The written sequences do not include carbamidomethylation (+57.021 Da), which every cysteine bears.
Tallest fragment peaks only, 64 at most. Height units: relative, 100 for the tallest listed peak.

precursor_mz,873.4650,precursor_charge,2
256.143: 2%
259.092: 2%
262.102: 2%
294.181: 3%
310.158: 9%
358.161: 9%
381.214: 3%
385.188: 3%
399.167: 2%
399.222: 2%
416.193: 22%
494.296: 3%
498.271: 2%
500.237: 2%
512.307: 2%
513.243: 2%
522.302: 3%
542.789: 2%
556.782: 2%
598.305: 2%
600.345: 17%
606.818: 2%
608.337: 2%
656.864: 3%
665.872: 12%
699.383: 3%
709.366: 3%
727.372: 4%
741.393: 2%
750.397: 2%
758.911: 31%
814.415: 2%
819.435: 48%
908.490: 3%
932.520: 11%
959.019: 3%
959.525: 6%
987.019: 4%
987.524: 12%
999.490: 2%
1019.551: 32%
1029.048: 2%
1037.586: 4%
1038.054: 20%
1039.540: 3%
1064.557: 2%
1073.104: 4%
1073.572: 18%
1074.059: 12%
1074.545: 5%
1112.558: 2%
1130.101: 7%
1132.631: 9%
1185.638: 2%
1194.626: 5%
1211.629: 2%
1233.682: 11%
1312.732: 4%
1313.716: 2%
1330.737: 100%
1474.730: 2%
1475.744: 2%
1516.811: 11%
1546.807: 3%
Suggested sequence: TQWPTLSLPAETFVR
Certainty: 99%
Bond coverage: 8 of 14
Protein: DNA-binding regulatory protein (MXAN_1709, Q1DBL3)
Organism: Myxococcus xanthus
Precursor neutral mass: 1744.915 Da
Stretches of unproven order: T1-Q2, P9-E11, T12-R15
Annotated peaks:
385.188 → WPT internal
399.167 → b3-NH3
399.222 → PTLS internal
416.193 → b3
498.271 → WPTL internal
512.307 → PTLSL internal
513.243 → b4
522.302 → y4
608.337 → y11-H2O++
656.864 → y12-H2O++
665.872 → y12++
699.383 → a6
709.366 → b6-H2O
727.372 → b6
750.397 → y13-NH3++
758.911 → y13++
814.415 → b7
819.435 → y7
932.520 → y8
1019.551 → y9
1132.631 → y10
1233.682 → y11
1312.732 → y12-H2O
1313.716 → y12-NH3
1330.737 → y12
1516.811 → y13

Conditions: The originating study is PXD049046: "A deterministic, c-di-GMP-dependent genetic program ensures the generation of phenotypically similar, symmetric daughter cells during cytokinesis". Organism(s): Myxococcus xanthus. The peptides result from digestion with trypsin. Instrument: Orbitrap Exploris 480 (fragmentation by HCD).